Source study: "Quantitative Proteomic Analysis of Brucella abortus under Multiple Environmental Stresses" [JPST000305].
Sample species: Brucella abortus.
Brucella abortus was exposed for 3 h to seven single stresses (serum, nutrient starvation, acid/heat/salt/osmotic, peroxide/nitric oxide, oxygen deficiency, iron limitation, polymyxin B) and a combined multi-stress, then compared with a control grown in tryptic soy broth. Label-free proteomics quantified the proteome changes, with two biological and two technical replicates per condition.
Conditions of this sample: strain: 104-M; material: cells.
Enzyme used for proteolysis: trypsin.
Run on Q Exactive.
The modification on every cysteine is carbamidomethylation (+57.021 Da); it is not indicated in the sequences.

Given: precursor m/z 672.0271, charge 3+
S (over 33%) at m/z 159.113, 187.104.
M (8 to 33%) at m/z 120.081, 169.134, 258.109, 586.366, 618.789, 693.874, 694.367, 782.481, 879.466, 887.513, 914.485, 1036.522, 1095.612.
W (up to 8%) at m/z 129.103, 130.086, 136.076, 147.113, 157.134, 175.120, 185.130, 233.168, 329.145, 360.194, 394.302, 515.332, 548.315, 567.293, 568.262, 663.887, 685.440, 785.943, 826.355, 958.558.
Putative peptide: SVAGEAIGYAHAGDLSLAALK (confidence 0.90)
Formula: C89H144N24O29
Theoretical neutral mass: 2013.0531 Da
Precursor mass error: +3.2 ppm
Bond coverage: 7 of 20
Protein's organism: Brucella abortus
Order not shown by the fragments: S1-V2, A3-E5, A6-I7, G8-A10, G13-L20
Ion assignments: 147.113 = y(1); 887.513 = y(9); 958.558 = y(10); 1095.612 = y(11); 548.315 = y(11)++; 693.874 = y(14)++; 785.943 = y(16)++; 914.485 = y(19)++; 187.104 = b(2); 129.103 = y(1)-H2O; 130.086 = y(1)-NH3; 159.113 = a(2); 157.134 = internal AI-CO; 185.130 = internal AI; 258.109 = internal AGE; 329.145 = internal AGEA; 136.076 = immonium Y